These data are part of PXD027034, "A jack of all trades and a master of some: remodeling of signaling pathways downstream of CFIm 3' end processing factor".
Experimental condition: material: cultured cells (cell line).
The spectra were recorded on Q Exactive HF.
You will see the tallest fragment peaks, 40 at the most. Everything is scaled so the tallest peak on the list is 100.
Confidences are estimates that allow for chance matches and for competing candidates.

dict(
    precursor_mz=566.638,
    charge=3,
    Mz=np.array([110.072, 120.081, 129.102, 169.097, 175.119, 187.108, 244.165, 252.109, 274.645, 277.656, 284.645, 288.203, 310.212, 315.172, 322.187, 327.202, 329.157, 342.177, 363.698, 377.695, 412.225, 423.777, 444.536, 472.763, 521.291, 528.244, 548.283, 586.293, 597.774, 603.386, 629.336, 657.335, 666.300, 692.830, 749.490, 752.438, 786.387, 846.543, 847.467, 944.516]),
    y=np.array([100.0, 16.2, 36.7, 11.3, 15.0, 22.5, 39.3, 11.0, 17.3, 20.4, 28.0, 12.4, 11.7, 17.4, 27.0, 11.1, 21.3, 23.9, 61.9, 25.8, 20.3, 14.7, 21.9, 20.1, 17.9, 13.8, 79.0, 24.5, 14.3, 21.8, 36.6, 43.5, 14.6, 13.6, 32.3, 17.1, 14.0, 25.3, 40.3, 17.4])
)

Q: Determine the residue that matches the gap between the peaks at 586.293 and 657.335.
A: That is a gap of 71.042, so it matches alanine (A) (residue mass 71.037).

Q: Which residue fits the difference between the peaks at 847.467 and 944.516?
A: The interval measures 97.049 and matches proline (P), residue mass 97.053.

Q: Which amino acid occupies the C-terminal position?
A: It is lysine (K).

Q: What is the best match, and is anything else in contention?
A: RGDKEAPPPVLLT(ph)PK
Match probability: 99%

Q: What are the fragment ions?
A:
y1-H2O 129.102
int AP 169.097
y2 244.165
b5-H2O^2 284.645
int PVL 310.212
y3-H3PO4 327.202
b3 329.157
b7^2 377.695
y8-H3PO4^2 423.777
y8^2 472.763
y9^2 521.291
b5 586.293
a6 629.336
b6 657.335
y7-H3PO4 749.490
y8-H3PO4 846.543
y7 847.467
y8 944.516

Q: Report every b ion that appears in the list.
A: b3, b5, b6 and b7.